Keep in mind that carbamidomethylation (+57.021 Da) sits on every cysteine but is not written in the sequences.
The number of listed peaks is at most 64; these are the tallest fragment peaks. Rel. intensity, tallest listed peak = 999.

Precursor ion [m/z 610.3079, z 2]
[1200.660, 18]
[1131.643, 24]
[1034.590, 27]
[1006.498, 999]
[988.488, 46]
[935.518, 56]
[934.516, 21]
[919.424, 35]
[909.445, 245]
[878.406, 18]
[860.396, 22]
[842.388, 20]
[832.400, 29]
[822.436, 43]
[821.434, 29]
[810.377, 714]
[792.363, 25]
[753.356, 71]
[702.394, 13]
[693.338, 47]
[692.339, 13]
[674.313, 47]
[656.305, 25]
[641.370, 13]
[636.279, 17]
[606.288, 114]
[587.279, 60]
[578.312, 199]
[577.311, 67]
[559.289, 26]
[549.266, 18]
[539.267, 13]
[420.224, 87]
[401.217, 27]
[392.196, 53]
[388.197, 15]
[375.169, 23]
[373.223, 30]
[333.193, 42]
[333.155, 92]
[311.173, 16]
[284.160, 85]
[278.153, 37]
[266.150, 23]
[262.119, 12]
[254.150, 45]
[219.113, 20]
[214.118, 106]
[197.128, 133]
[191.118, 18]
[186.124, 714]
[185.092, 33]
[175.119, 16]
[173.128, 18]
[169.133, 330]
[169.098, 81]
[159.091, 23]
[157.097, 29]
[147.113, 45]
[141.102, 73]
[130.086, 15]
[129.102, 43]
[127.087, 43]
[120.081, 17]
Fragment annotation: immonium F 120.081; y1-H2O 129.102; y1-NH3 130.086; y1 147.113; int(VG) 157.097; immonium W 159.091; int(VP-CO) 169.133; a2 186.124; int(VP) 197.128; b2 214.118; int(PVG) 254.150; int(GFG) 262.119; b3 311.173; y2 333.193; int(PVGF) 401.217; y3 420.224; y4 549.266; int(PVGFGE) 587.279; y5 606.288; y6 753.356; y7-H2O 792.363; y7 810.377; y8 909.445; y9-H2O 988.488; y9 1006.498
ID: NVPVGFGESWK, very high
PTMs: none | Theoretical neutral mass: 1218.6033 Da | Precursor mass error: -1.7 ppm | Cleavages seen: 9 of 10 | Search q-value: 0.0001 | Precursor neutral mass: 1218.601 Da | Stretches of unproven order: N1-V2

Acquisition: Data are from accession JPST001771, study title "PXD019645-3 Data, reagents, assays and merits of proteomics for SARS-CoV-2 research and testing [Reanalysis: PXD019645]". Experimental condition: material: cells. Protein cleavage by trypsin. Instrument = Orbitrap Fusion Lumos.